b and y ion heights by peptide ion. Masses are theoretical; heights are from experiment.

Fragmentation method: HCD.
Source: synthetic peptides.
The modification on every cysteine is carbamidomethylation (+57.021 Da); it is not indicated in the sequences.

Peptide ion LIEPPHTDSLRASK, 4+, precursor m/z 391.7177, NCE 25
1) 147.113   8% = y1
2) 227.175   14% = b2
3) 305.182   1% = y3
4) 331.203   12% = y6(2+)
5) 338.849   4% = y9(3+)
6) 371.200   19% = y10(3+)
7) 388.717   4% = y7(2+)
8) 403.551   56% = y11(3+)
9) 439.241   13% = y8(2+)
10) 446.565   2% = y12(3+)
11) 473.253   1% = b13(3+)
12) 484.260   1% = y13(3+)
13) 507.770   22% = y9(2+)
14) 556.296   39% = y10(2+)
15) 604.823   100% = y11(2+)
16) 661.399   3% = y6
17) 669.344   5% = y12(2+)
18) 776.426   2% = y7
19) 877.474   5% = y8
20) 1014.533   1% = y9

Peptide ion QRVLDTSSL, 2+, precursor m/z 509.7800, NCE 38
1) 132.102   65% = y1
2) 219.134   61% = y2
3) 285.167   14% = b2
4) 306.677   5% = b5(2+)
5) 384.235   10% = b3
6) 497.319   19% = b4
7) 612.346   100% = b5
8) 713.394   22% = b6
9) 800.426   18% = b7
10) 887.458   10% = b8

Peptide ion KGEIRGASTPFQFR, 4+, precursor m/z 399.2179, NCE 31
1) 175.119   33% = y1
2) 186.124   2% = b2
3) 292.679   1% = b5(2+)
4) 321.190   2% = b6(2+)
5) 322.187   39% = y2
6) 347.687   12% = y5(2+)
7) 356.709   7% = b7(2+)
8) 400.225   22% = b8(2+)
9) 450.246   95% = y3
10) 450.749   100% = b9(2+)
11) 499.275   7% = b10(2+)
12) 597.314   37% = y4
13) 694.367   11% = y5
14) 710.373   2% = b13(2+)
15) 712.410   2% = b7
16) 799.442   3% = b8
17) 900.490   1% = b9

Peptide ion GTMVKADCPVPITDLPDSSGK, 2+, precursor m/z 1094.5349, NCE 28
1) 204.134   3% = y2
2) 290.117   15% = b3
3) 291.166   4% = y3
4) 378.198   27% = y4
5) 389.185   27% = b4
6) 493.225   3% = y5
7) 517.280   3% = b5
8) 588.317   23% = b6
9) 590.278   77% = y6
10) 703.344   86% = b7
11) 703.362   86% = y7
12) 818.389   10% = y8
13) 863.375   33% = b8
14) 900.446   32% = y17(2+)
15) 919.437   28% = y9
16) 949.980   13% = y18(2+)
17) 1015.500   4% = y19(2+)
18) 1032.521   3% = y10
19) 1059.496   59% = b10
20) 1129.573   100% = y11
21) 1269.633   16% = b12
22) 1325.695   43% = y13
23) 1485.708   40% = b14
24) 1485.725   40% = y14
25) 1598.792   15% = b15
26) 1600.752   12% = y15
27) 1671.789   14% = y16
28) 1799.884   3% = y17

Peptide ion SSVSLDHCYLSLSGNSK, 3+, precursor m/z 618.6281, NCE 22
1) 175.071   13% = b2
2) 234.145   1% = y2
3) 274.140   2% = b3
4) 303.166   2% = y6(2+)
5) 346.682   4% = y7(2+)
6) 361.172   3% = b4
7) 403.224   1% = y8(2+)
8) 405.209   12% = y4
9) 492.241   32% = y5
10) 525.221   6% = b9(2+)
11) 581.763   6% = b10(2+)
12) 605.325   17% = y6
13) 625.280   9% = b11(2+)
14) 633.301   4% = y11(2+)
15) 681.822   4% = b12(2+)
16) 690.814   15% = y12(2+)
17) 692.357   53% = y7
18) 725.338   3% = b13(2+)
19) 747.356   17% = y13(2+)
20) 790.872   100% = y14(2+)
21) 805.441   10% = y8
22) 840.406   65% = y15(2+)
23) 883.923   6% = y16(2+)
24) 886.372   1% = b8
25) 1049.436   18% = b9
26) 1162.520   7% = b10
27) 1249.552   4% = b11